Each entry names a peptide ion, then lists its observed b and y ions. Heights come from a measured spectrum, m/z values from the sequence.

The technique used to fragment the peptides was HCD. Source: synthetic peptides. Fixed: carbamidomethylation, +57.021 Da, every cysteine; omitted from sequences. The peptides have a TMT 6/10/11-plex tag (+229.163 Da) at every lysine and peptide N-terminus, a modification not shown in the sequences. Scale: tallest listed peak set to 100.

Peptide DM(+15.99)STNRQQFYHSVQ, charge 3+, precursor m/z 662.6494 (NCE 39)
147.076, 100 = y1;
246.145, 18 = y2;
333.177, 2 = y3;
345.197, 31 = b1;
470.236, 6 = y4;
475.732, 6 = b6++;
492.233, 5 = b2;
539.761, 10 = b7++;
579.265, 3 = b3;
603.790, 54 = b8++;
677.325, 61 = b9++;
680.312, 2 = b4;
704.342, 5 = y11++;
758.856, 48 = b10++;
794.355, 2 = b5;
821.376, 1 = y13++;
827.386, 3 = b11++

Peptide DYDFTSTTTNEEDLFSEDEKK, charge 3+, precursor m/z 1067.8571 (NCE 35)
345.197, 35 = b1;
367.270, 16 = y2++;
376.276, 30 = y1;
431.792, 39 = y3++;
489.305, 12 = y4++;
508.260, 13 = b2;
553.827, 4 = y5++;
597.343, 15 = y6++;
623.287, 100 = b3;
670.877, 17 = y7++;
727.419, 43 = y8++;
733.534, 14 = y2;
770.356, 37 = b4;
784.932, 9 = y9++;
849.454, 7 = y10++;
862.576, 23 = y3;
871.404, 32 = b5;
913.975, 5 = y11++;
958.436, 27 = b6;
970.996, 5 = y12++;
977.603, 15 = y4;
1021.520, 8 = y13++;
1059.483, 20 = b7;
1072.044, 4 = y14++;
1106.646, 11 = y5;
1122.568, 3 = y15++;
1160.531, 15 = b8;
1166.084, 6 = y16++;
1193.678, 38 = y6;
1216.608, 3 = y17++;
1261.579, 9 = b9;
1290.142, 5 = y18++;
1340.746, 31 = y7;
1347.655, 3 = y19++;
1375.621, 8 = b10;
1413.648, 5 = b20++;
1453.830, 11 = y8;
1504.664, 9 = b11;
1568.857, 9 = y9;
1633.707, 4 = b12;
1697.900, 5 = y10;
1748.734, 15 = b13;
1826.942, 3 = y11;
1940.985, 3 = y12

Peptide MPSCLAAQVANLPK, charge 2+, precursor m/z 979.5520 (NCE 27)
361.211, 50 = b1;
376.276, 6 = y1;
473.328, 100 = y2;
545.295, 3 = b3;
586.413, 13 = y3;
700.456, 11 = y4;
705.326, 4 = b4;
771.493, 21 = y5;
799.450, 20 = y13++;
818.410, 11 = b5;
870.561, 10 = y6;
889.447, 12 = b6;
960.484, 9 = b7;
998.620, 7 = y7;
1069.657, 8 = y8;
1088.543, 8 = b8;
1140.694, 6 = y9;
1187.611, 10 = b9;
1258.649, 6 = b10;
1372.691, 9 = b11;
1485.776, 24 = b12;
1597.893, 15 = y13

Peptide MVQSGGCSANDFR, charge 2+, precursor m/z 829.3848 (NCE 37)
175.119, 17 = y1;
322.187, 100 = y2;
361.211, 38 = b1;
437.214, 3 = y3;
460.279, 19 = b2;
551.257, 1 = y4;
588.338, 17 = b3;
622.294, 2 = y5;
675.370, 6 = b4;
709.326, 2 = y6;
732.391, 4 = b5;
789.413, 6 = b6;
926.378, 1 = y8;
949.443, 4 = b7;
983.400, 4 = y9;
1036.475, 3 = b8;
1070.432, 6 = y10;
1107.512, 2 = b9;
1198.491, 5 = y11;
1221.555, 2 = b10;
1297.559, 6 = y12;
1336.582, 7 = b11

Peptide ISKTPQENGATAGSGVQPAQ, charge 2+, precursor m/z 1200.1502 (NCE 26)
147.076, 4 = y1;
218.114, 5 = y2;
315.166, 33 = y3;
343.254, 3 = b1;
443.225, 12 = y4;
599.315, 2 = y6;
686.347, 2 = y7;
742.927, 1 = b10++;
743.368, 6 = y8;
787.544, 3 = b3;
793.451, 2 = b11++;
814.405, 3 = y9;
828.970, 4 = b12++;
857.480, 2 = b13++;
888.592, 8 = b4;
900.996, 5 = b14++;
915.453, 2 = y10;
929.507, 6 = b15++;
979.041, 22 = b16++;
1043.071, 100 = b17++;
1091.597, 2 = b18++;
1127.116, 23 = b19++;
1157.555, 1 = y13;
1242.746, 3 = b7;
1356.789, 2 = b8;
1484.847, 3 = b10;
1511.708, 2 = y16;
1585.895, 2 = b11;
1656.932, 3 = b12;
1713.954, 1 = b13;
1957.075, 2 = b16